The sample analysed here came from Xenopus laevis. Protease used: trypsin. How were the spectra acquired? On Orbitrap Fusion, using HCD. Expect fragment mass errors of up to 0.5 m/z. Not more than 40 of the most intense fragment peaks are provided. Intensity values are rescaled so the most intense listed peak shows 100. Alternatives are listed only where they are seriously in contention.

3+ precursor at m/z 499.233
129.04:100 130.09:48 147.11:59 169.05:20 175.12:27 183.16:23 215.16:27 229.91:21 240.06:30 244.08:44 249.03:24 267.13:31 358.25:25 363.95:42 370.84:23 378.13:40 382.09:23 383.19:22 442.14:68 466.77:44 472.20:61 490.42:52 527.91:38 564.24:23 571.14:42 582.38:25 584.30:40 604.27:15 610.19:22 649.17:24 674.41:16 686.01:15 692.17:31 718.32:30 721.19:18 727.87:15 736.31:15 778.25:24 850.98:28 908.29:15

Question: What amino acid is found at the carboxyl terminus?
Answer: Lysine, i.e. K.

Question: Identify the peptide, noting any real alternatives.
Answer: EHDPIGEM[Oxidation]VNNPK
Certainty: 0.99

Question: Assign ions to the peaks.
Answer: 129.04 y1-18, 472.20 y4, 147.11 y1, 244.08 y2, 571.14 y5, 267.13 b2, 718.32 y6, 240.06 b4^2, 358.25 y3, 249.03 b2-18, 778.25 b7, 649.17 b6, 564.24 a5, 382.09 b3